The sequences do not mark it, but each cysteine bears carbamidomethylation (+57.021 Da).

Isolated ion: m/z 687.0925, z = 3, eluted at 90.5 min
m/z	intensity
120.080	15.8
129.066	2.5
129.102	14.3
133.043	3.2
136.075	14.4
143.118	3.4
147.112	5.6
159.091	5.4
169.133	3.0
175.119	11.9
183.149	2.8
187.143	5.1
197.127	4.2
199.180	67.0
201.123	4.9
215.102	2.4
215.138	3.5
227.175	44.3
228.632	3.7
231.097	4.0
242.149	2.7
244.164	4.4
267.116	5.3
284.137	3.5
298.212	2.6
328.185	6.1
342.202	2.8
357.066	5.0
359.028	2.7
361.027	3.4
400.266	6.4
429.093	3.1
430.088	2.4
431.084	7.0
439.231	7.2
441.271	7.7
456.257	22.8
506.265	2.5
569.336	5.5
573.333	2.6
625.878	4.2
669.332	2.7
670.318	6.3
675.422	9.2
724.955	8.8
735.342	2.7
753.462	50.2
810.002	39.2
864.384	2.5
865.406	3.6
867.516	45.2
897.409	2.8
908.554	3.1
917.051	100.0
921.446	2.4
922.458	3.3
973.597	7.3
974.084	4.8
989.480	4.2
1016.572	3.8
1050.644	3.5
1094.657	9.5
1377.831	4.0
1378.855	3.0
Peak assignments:
* 175.12 = y1
* 187.14 = internal TL-CO
* 197.13 = internal TL-H2O
* 199.18 = a2
* 215.10 = internal VD
* 215.14 = internal TL
* 227.18 = b2
* 228.63 = y4^2
* 328.19 = internal IVD
* 439.23 = y4-NH3
* 441.27 = b4
* 456.26 = y4
* 569.34 = y5
* 625.88 = y11^2
* 675.42 = y12^2
* 724.96 = y13^2
* 753.46 = y14^2
* 810.00 = y15^2
* 867.52 = y16^2
* 917.05 = y17^2
* 973.60 = y18^2
* 1094.66 = y10
Sequence: LIVDLGVVRPTLTLLPPSR [0.99]
Formula: C95H167N25O25
Precursor error: -0.4 ppm
Explained intensity: 71%
Backbone bonds with an ion: 12 of 18
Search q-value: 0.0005
Precursor neutral mass: 2058.256 Da

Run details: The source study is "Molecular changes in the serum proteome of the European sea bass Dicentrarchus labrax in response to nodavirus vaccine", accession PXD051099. Species of origin: Dicentrarchus labrax. Sample details: material: blood serum. Digest: trypsin. The mass spectrometer used for acquisition was Orbitrap Exploris 480.